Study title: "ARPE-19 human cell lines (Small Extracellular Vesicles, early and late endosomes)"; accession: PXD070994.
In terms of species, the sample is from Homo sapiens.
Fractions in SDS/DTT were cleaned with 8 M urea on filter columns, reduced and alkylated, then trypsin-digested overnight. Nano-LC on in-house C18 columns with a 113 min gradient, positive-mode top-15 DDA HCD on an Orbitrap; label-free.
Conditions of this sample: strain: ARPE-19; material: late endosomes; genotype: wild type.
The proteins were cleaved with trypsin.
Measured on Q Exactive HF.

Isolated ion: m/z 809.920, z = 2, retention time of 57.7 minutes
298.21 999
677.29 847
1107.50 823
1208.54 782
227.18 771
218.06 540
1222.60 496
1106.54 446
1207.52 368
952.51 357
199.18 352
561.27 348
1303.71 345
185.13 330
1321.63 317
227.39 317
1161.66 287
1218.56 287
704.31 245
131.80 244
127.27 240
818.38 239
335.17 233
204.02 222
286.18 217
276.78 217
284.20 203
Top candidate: LLAETAGMIGVQEMR
Confidence in the match: 50%
Also possible: LLALTSSDLGC[Carbamidomethyl]QPSR at M+1 (prob. 20%)
Another sequence also explains some of the peaks.
Measured neutral mass: 1617.825 Da
Interpreted peaks for the leading candidate:
m/z 298.21: b3
m/z 227.18: b2
m/z 199.18: a2
m/z 1321.63: y12